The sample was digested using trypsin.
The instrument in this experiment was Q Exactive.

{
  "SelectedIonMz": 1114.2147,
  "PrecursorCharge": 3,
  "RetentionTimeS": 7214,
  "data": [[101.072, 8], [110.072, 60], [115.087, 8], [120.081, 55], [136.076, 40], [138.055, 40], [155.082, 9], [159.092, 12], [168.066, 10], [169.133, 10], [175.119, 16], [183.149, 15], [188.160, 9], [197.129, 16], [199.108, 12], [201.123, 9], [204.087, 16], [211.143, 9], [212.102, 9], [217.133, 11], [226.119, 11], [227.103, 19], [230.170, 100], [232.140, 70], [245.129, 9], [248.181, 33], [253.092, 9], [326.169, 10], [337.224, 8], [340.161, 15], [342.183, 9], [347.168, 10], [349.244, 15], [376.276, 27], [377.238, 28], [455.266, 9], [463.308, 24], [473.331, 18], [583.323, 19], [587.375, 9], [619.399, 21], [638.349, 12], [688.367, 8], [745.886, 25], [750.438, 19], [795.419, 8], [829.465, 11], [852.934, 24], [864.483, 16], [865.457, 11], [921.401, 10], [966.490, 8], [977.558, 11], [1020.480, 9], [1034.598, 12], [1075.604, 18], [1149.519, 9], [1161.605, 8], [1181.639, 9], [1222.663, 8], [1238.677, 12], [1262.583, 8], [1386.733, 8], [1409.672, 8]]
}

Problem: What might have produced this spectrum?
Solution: (tmt)-FPLYNLGFGHDVDLNFLEVMSLENN(deam)GR, 0.90

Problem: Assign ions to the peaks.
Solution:
  175.119 y(1)
  232.140 y(2)
  347.168 y(3)
  921.401 y(8)
  1020.480 y(9)
  1149.519 y(10)
  1262.583 y(11)
  1409.672 y(12)
  377.238 b(1)
  587.375 b(3)
  750.438 b(4)
  864.483 b(5)
  977.558 b(6)
  1034.598 b(7)
  1181.639 b(8)
  1238.677 b(9)
  688.367 b(10)^2+
  745.886 b(11)^2+
  795.419 b(12)^2+
  852.934 b(13)^2+
  966.490 b(15)^2+
  349.244 a(1)
  183.149 int. PL-CO
  201.123 int. SL
  211.143 int. PL
  253.092 int. HD
  110.072 immonium H
  120.081 immonium F
  136.076 immonium Y
  230.170 cleaved tag

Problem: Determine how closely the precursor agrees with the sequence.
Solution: Expected m/z 1114.2218; deviation -6.4 ppm.

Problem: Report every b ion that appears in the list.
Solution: b1, b3, b4, b5, b6, b7, b8, b9, b10, b11, b12, b13 and b15.